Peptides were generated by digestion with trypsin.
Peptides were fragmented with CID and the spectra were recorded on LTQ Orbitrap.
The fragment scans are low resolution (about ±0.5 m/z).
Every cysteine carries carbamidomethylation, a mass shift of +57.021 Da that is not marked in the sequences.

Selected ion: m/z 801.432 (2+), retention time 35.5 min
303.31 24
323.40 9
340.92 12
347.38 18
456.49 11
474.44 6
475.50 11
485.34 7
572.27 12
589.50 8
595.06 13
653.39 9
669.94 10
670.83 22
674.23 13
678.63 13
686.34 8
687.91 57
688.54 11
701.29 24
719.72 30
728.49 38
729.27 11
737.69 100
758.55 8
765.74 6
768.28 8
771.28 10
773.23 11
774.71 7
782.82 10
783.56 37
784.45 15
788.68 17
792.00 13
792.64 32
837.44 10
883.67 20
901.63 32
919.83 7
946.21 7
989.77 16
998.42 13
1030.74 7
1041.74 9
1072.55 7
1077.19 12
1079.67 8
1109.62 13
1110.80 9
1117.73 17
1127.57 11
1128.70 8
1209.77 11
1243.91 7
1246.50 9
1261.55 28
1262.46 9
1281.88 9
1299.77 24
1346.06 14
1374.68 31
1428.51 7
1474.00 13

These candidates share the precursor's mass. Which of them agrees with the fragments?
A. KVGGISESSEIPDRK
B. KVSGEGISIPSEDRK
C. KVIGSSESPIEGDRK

KVIGSSESPIEGDRK (C). How many b and y ions match? 8 for A, 8 for B and 19 for C.

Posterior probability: 0.99
Peak assignments:
303.31  y2
323.40  b3-H2O
475.50  y4
485.34  b5
572.27  b6
687.91  y13++
701.29  b7
728.49  b14++ or y14-H2O++
737.69  y14++
788.68  b8
792.64  precursor-H2O++
901.63  y8
1030.74  y9
1109.62  b11-H2O
1110.80  b11-H2O iso1
1117.73  y10
1127.57  b11
1128.70  b11 iso1
1243.91  y12-H2O
1261.55  y12
1262.46  y12 iso1
1299.77  b13
1374.68  y13
1474.00  y14